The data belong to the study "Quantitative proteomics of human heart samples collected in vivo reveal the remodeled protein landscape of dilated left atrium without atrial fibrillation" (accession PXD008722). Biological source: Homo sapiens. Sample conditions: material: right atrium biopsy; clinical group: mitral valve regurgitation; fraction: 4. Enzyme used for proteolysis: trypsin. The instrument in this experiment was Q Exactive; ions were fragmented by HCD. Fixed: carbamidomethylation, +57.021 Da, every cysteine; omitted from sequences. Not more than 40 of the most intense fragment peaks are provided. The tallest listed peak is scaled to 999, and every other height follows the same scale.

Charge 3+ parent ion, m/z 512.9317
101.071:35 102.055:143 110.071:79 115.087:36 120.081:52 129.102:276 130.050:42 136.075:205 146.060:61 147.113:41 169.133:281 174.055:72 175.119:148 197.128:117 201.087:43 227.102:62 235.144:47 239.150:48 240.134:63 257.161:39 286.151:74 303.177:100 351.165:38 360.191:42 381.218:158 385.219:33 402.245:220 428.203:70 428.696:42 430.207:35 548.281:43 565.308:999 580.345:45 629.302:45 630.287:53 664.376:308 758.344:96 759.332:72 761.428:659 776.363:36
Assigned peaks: 175.119 = y1; 303.177 = y2; 402.245 = y3; 565.308 = y4; 664.376 = y5; 761.428 = y6; 381.218 = y6^2; 257.161 = b2; 776.363 = b6; 286.151 = y2-17; 385.219 = y3-17; 548.281 = y4-17; 239.150 = b2-18; 240.134 = b2-17; 120.081 = b2-18^2; 430.207 = b3-17; 629.302 = b5-18; 630.287 = b5-17; 758.344 = b6-18; 759.332 = b6-17; 428.203 = b7-18^2; 428.696 = b7-17^2; 101.071 = a1; 169.133 = int PV-28; 197.128 = int PV; 201.087 = int EA; 227.102 = int EP; 360.191 = int PVY; 102.055 = immonium E; 136.075 = immonium Y
Candidate peptides: {"QKW(+3.99)EAEPVYVQR": "90%"}
PTMs: oxidation to kynurenine on W3; Formula: C69H105N19O21; Calculated monoisotopic mass: 1535.7732 Da; Share of listed intensity explained: 85%; Cleavages seen: 7 of 11; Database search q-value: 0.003; Species: Homo sapiens; Observed mass: 1535.773 Da; Order taken from the database: Q1-K2, W3-E6